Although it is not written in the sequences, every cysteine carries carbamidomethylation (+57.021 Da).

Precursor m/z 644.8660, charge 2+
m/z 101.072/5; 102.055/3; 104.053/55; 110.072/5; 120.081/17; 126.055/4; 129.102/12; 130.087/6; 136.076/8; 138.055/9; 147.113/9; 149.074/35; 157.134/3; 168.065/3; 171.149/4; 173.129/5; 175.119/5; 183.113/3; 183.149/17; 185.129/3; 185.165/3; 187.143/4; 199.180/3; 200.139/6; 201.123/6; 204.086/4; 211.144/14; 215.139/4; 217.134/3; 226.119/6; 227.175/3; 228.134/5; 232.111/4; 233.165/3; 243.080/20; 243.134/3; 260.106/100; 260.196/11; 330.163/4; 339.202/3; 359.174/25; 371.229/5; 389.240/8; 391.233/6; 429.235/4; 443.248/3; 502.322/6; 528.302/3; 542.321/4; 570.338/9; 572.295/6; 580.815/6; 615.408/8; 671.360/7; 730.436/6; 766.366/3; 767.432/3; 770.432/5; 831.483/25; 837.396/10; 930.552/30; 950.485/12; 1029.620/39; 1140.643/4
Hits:
1. MQVVTDLLEIK - near certain, 99%
Calculated mass: 1287.7108 Da; Precursor mass error: +5.1 ppm; Bond coverage: 9 of 10; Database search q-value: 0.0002; Source protein: Uncharacterized protein (PSYICH_LOCUS4384, A0A9P0CR35); Residues: 395-405; Taxon: Psylliodes chrysocephalus; Residues whose order the peaks leave open: M1-Q2
Labelled peaks:
y1 +K: 147.113
y2 +I: 260.196
y3 +E: 389.240
y4 +L: 502.322
y5 +L: 615.408
y6 +D: 730.436
y7 +T: 831.483
y8 +V: 930.552
y9 +V: 1029.620
b2 +MQ: 260.106
b3 +V: 359.174
y1-H2O: 129.102
y1-NH3: 130.087
y3-H2O: 371.229
y10-NH3: 1140.643
y10-H2O 2+: 570.338
b2-NH3: 243.080
a2: 232.111
internal VT-CO: 173.129
internal VT-H2O: 183.113
internal LL-CO: 199.180
internal QV-CO: 200.139
internal VT: 201.123
internal LE-CO: 215.139
internal LL: 227.175
internal QV: 228.134
internal LE: 243.134
internal VTDL: 429.235
internal TDLL: 443.248
immonium Q: 101.072
immonium E: 102.055
immonium M: 104.053

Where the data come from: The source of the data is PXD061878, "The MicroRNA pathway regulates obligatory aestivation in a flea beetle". The biological source of the sample is Psylliodes chrysocephalus. The sample: material: whole body, adult females (pool of 4). Enzyme used for proteolysis: trypsin. Fragmentation was carried out by HCD, with Q Exactive as the instrument.